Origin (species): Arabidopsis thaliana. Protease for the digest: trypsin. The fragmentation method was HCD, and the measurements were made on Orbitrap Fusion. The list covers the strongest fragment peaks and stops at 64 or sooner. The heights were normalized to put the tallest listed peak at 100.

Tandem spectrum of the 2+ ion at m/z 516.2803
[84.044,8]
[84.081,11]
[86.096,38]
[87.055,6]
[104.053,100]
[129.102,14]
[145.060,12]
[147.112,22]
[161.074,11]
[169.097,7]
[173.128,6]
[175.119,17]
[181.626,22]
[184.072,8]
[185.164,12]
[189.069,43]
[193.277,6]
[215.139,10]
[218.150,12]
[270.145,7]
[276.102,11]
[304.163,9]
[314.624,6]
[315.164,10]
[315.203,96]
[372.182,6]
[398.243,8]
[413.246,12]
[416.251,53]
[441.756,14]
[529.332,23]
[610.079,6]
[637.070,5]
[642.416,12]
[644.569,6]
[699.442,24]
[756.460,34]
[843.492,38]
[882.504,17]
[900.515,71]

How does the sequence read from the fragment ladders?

With m/z 516.2803 and charge 2+, the precursor has a neutral mass of 1030.546 Da.

y ladder (C-terminus first), start = water + proton (19.018):
y1 147.112: +128.094 = K
y2 218.150: +71.038 = A
y3 315.203: +97.053 = P
y4 416.251: +101.048 = T
y5 529.332: +113.081 = L/I
y6 642.416: +113.084 = L/I
y7 699.442: +57.026 = G
y8 756.460: +57.018 = G
y9 843.492: +87.032 = S
y10 900.515: +57.023 = G
What remains between the final y ion and the whole peptide (MH+)? 131.04 = M

b ladder, read from the N-terminal end, beginning with a proton (1.007):
b2 189.069: +188.062 = a gap (could be G + M, or S + T, in either order)
b3 276.102: +87.033 = S

Answer: the peptide is MGSGGLITPAK, with calculated mass 1030.548 Da. Note that the steps do not separate L from I.

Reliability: 99%
Peak annotations: imm(K-NH3) (84.081) | imm(L/I) (86.096) | imm(M) (104.053) | y1-H2O (129.102) | int GS (145.060) | y1 (147.112) | a2 (161.074) | int PA (169.097) | b2 (189.069) | int IT (215.139) | y2 (218.150) | int TPA (270.145) | b3 (276.102) | int SGGL (315.164) | y3 (315.203) | y4-H2O (398.243) | y9-H2O++ (413.246) | y4 (416.251) | y10-H2O++ (441.756) | y5 (529.332) | y6 (642.416) | y7 (699.442) | y8 (756.460) | y9 (843.492) | y10-H2O (882.504) | y10 (900.515)